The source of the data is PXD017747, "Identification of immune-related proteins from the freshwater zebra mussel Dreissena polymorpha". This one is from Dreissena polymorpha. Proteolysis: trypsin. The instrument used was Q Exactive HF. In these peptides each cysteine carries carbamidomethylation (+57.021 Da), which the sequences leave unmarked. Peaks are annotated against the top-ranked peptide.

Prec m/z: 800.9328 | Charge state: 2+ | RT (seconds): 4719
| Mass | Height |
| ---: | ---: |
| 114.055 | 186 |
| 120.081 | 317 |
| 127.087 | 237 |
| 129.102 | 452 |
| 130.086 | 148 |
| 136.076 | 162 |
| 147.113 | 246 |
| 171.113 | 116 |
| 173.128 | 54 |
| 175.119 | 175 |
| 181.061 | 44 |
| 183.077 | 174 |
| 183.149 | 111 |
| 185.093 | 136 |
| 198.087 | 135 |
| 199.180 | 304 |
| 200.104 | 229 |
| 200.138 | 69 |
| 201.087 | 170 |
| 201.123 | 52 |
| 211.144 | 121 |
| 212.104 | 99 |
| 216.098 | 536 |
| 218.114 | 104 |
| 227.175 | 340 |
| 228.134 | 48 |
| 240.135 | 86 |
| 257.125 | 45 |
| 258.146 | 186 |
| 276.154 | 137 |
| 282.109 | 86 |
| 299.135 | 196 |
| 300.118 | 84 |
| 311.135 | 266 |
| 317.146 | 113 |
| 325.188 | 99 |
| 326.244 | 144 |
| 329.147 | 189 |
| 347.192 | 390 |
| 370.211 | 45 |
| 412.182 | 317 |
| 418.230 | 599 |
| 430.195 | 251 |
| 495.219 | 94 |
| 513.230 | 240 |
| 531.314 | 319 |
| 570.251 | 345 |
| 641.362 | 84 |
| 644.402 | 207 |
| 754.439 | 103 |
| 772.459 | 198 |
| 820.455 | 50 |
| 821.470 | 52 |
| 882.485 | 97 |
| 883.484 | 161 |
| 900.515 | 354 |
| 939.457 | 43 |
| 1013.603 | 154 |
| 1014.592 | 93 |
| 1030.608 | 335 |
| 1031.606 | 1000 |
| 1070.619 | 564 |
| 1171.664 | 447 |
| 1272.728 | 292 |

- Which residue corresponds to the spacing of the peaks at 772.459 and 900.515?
  Peak-to-peak difference 128.056; matches glutamine (Q), residue mass 128.059.

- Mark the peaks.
  114.055 = b1, 129.102 = y1-H2O, 130.086 = y1-NH3, 147.113 = y1, 171.113 = internal GI, 183.077 = b2-H2O, 198.087 = internal SQ-H2O, 199.180 = internal LL-CO, 201.087 = b2, 216.098 = internal SQ, 227.175 = internal LL, 257.125 = internal QQ, 258.146 = y2-H2O, 276.154 = y2, 299.135 = internal SQT-H2O, 311.135 = b3-H2O, 317.146 = internal SQT, 329.147 = b3, 347.192 = y3, 370.211 = internal IQQ, 412.182 = b4-H2O, 418.230 = y4, 430.195 = b4, 513.230 = b5-H2O, 531.314 = y5, 570.251 = b6-H2O, 644.402 = y6, 754.439 = y7-H2O, 772.459 = y7, 883.484 = y8-NH3, 900.515 = y8, 939.457 = b9-H2O, 1013.603 = y9, 1070.619 = y10, 1171.664 = y11, 1272.728 = y12

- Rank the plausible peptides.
  [+42.0106]-ASQTTGIQQLLAAEK
Chance of being right: 99%